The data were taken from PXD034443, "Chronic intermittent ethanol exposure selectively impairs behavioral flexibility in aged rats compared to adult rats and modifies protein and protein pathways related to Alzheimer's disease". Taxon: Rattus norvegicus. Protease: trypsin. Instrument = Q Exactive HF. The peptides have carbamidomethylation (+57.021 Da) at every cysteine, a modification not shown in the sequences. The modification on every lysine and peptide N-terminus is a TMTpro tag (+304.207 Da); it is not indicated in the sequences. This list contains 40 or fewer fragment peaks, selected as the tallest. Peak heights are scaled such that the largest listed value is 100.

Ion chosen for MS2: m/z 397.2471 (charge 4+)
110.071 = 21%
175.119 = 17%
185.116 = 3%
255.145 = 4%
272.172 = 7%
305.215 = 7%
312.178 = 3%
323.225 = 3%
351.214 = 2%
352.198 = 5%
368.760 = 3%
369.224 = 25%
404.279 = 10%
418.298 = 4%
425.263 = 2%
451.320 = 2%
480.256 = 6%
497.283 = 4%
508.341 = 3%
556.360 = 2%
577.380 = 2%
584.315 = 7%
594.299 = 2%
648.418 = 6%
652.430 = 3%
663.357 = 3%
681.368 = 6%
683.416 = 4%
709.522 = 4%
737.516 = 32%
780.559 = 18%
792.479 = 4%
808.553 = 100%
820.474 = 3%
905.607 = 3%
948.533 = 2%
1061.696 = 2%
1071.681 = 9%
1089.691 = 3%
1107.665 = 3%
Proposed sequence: KAPPSQPPR [0.99]
Modifications: only the fixed ones | Elemental formula: C59[13C]14H122N16[15N]4O18 | Calculated monoisotopic mass: 1584.9597 Da | Error: -0.3 ppm | Share of listed intensity explained: 76% | Bonds covered: 8 of 8
Explained peaks: b2 at 808.553; b1 at 737.516; y3 at 369.224; a2 at 780.559; y1 at 175.119; b5-18 at 1071.681; y2 at 272.172; intact tag at 305.215; y5 at 584.315; y6 at 681.368; y4-17 at 480.256; y3-17 at 352.198; y4 at 497.283; y2-17 at 255.145; a1 at 709.522; y6-18 at 663.357; b5 at 1089.691; y3(2+) at 185.116; b3 at 905.607; y3-18 at 351.214; a5 at 1061.696